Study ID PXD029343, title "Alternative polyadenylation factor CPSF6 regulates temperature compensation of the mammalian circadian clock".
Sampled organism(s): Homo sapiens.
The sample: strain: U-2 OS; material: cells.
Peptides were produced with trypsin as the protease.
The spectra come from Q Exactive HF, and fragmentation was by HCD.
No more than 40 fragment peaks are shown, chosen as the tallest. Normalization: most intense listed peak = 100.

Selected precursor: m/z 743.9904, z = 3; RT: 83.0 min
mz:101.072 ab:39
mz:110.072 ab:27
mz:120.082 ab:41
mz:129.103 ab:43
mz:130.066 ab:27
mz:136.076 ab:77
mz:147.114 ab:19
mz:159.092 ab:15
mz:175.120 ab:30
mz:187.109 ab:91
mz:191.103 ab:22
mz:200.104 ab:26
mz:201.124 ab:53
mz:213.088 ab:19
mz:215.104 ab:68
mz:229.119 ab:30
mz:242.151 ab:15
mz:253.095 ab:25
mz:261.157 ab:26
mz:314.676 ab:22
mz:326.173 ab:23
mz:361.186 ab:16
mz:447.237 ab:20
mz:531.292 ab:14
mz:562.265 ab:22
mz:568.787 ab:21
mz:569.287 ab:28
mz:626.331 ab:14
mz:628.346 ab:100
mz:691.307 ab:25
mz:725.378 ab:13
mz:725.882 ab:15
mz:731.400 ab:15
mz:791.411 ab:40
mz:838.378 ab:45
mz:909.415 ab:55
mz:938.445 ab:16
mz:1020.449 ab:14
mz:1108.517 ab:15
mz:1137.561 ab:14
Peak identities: 187.109 = a2, 215.104 = b2, 909.415 = y7, 838.378 = y6, 129.103 = y1-H2O, 120.082 = imm(F), 101.072 = imm(Q), 261.157 = y2, 691.307 = y5, 562.265 = y4, 447.237 = y3, 147.114 = y1, 1108.517 = y9, 159.092 = imm(W), 1020.449 = y8-NH3
Putative peptide: DVLGM(ox)AQDEM(ox)AQAFEDWNK (99%)
PTMs: oxidation on M5 and oxidation on M10
Formula: C94H140N24O35S2
Precursor error: +6.2 ppm
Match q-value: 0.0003
Source protein: 6-phosphogluconate dehydrogenase, decarboxylating (PGD, P52209)
Position in protein: 207-225
Another precursor seems to contribute: DLYANTVLSGGTTM(ox)YPGIADR/3 at m/z 744.36, with 175.120 = y1, 229.119 = b2, 361.186 = y3, 531.292 = y5, 628.346 = y6, 791.411 = y7, 938.445 = y8